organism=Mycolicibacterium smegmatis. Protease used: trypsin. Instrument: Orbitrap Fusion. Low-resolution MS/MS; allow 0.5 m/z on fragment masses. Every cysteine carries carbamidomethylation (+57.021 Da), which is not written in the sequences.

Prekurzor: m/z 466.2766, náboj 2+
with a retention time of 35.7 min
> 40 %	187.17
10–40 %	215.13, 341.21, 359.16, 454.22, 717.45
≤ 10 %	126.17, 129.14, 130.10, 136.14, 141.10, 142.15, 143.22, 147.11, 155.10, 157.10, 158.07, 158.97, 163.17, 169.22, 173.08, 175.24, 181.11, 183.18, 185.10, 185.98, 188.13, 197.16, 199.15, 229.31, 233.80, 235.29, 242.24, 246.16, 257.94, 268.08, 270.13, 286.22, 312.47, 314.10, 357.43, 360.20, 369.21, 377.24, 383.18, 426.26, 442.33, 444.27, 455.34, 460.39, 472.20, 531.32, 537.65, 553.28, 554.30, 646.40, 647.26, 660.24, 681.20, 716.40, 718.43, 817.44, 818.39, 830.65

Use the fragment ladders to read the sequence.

A neutral mass of 930.539 Da follows from the precursor at m/z 466.2766 with charge 2+.

y ladder, read from the C-terminal end, beginning with water plus a proton (19.018):
y1 147.11: +128.09 = K/Q
y2 246.16: +99.05 = V
y3 359.16: +113.00 = L/I
y4 460.39: +101.23 = T
y5 531.32: +70.93 = A
y6 646.40: +115.08 = D
y7 717.45: +71.05 = A
Last y ion to MH+: 214.10 = possibly D + V, or L/I + T (order not shown)

b ions read from the N-terminal end; the starting point is a proton (1.007):
b2 215.13: +214.12 = possibly D + V, or L/I + T (order not shown)
b3 286.22: +71.09 = A
b? 472.20: +185.98 = possibly W, or A + D, or E + G, or S + V (order not shown)

From these steps alone: <214.12>ADATLV(K/Q). L stands for leucine or isoleucine, which have the same mass.

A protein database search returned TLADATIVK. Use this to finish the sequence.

214.12 Da is TL, whose residues add up to 214.132.
Its calculated mass is 930.539 Da, and the precursor gives 930.539.

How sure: firm, 99%
Matched peaks: 129.14: y1-H2O, 147.11: y1, 187.17: a2, 197.16: b2-H2O, 215.13: b2, 246.16: y2, 268.08: b3-H2O, 286.22: b3, 341.21: y3-H2O, 359.16: y3, 360.20: y3 13C, 383.18: b4-H2O, 442.33: y4-H2O, 444.27: a5, 454.22: b5-H2O, 455.34: b5-H2O 13C, 460.39: y4, 472.20: b5, 531.32: y5, 646.40: y6, 647.26: y6 13C, 717.45: y7, 718.43: y7 13C